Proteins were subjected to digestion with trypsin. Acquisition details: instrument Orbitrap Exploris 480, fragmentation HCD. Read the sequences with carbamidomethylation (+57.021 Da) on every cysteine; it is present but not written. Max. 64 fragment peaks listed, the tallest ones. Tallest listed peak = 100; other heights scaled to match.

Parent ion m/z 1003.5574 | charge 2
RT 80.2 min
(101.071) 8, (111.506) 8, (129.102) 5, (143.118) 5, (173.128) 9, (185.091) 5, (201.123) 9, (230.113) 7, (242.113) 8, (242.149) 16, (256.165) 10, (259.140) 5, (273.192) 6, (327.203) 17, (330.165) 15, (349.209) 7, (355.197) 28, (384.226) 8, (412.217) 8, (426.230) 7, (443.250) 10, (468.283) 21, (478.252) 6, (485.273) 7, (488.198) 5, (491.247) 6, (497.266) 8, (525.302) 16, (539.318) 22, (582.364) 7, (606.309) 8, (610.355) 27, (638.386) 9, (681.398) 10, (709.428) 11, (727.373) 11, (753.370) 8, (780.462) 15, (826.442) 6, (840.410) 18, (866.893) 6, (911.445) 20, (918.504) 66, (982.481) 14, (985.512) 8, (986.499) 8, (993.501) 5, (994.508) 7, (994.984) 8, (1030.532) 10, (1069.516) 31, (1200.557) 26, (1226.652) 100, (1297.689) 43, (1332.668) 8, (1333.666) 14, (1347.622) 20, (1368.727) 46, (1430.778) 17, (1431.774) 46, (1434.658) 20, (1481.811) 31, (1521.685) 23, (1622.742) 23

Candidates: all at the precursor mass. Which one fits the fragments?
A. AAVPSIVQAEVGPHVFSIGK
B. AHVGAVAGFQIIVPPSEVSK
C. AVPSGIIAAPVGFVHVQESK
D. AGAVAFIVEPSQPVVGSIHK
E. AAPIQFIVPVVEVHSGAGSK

C, AVPSGIIAAPVGFVHVQESK. Matches (b and y ions) = 5 for A, 0 for B, 15 for C, 0 for D and 0 for E.

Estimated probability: 99%
Peaks accounted for: 101.071 (Q immonium), 129.102 (y(1)-H2O+), 143.118 (a(2)+), 185.091 (internal PS), 242.113 (internal PSG), 327.203 (a(4)+), 355.197 (b(4)+), 412.217 (b(5)+), 468.283 (internal PSGII), 491.247 (y(4)+), 525.302 (b(6)+), 539.318 (internal PSGIIA), 638.386 (b(7)+), 709.428 (b(8)+), 727.373 (y(6)+), 780.462 (b(9)+), 826.442 (y(7)+), 918.504 (y(18)++), 1030.532 (y(9)+), 1226.652 (y(11)+), 1297.689 (y(12)+), 1368.727 (y(13)+), 1481.811 (y(14)+)
Likely co-fragmented peptide: AALQTSSFMSAASFQETTK/2 at m/z 1003.49, with 256.165 (b(3)+), 349.209 (y(3)+), 384.226 (b(4)+), 478.252 (y(4)+), 485.273 (b(5)+), 606.309 (y(5)+), 840.410 (y(7)+), 911.445 (y(8)+), 982.481 (y(9)+), 1069.516 (y(10)+), 1200.557 (y(11)+), 1347.622 (y(12)+), 1434.658 (y(13)+), 1521.685 (y(14)+), 1622.742 (y(15)+)